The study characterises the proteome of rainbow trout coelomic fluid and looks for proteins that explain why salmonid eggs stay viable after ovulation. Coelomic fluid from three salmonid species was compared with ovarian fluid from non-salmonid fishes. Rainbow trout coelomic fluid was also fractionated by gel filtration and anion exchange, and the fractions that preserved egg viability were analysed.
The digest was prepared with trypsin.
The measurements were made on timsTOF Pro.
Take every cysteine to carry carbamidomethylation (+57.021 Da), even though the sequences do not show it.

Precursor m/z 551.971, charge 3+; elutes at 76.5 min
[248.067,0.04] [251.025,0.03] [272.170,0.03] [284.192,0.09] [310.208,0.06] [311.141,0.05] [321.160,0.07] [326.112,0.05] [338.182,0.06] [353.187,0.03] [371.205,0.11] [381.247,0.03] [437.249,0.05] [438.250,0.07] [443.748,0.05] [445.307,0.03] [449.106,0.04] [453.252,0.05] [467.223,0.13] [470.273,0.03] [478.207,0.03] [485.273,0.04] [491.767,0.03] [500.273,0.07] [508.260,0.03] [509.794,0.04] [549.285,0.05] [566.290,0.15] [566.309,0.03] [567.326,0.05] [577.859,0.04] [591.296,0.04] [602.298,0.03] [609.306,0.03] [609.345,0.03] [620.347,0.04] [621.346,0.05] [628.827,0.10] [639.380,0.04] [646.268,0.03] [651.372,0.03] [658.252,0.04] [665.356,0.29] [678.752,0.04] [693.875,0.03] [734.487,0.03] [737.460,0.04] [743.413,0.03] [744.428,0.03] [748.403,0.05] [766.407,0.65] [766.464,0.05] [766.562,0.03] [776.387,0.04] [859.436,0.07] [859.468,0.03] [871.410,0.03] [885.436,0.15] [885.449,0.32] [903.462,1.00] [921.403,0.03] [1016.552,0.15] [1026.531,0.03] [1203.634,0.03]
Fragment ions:
321.16 → y2-17
338.18 → y2
371.21 → internal LAW
381.25 → b4
437.25 → y3
467.22 → internal HTVE
470.27 → internal VLAW
500.27 → y8-17^2
566.29 → y4
567.33 → internal PVLAW
609.35 → b11^2
620.35 → b6-18
628.83 → y10-17^2
665.36 → y5
693.88 → y11^2
743.41 → y12^2
748.40 → y6-18
766.41 → y6
885.45 → y7-18
903.46 → y7
1016.55 → y8
ID: APVLAWIHTVEVYR - 99%
Modifications: none
Elemental formula: C79H120N20O19
Calculated mass: 1652.9039 Da
Bonds covered: 10 of 13
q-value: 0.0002
Protein match: Cytosolic non-specific dipeptidase (cndp1, A0A6P6R0F0)
Neutral mass: 1652.891 Da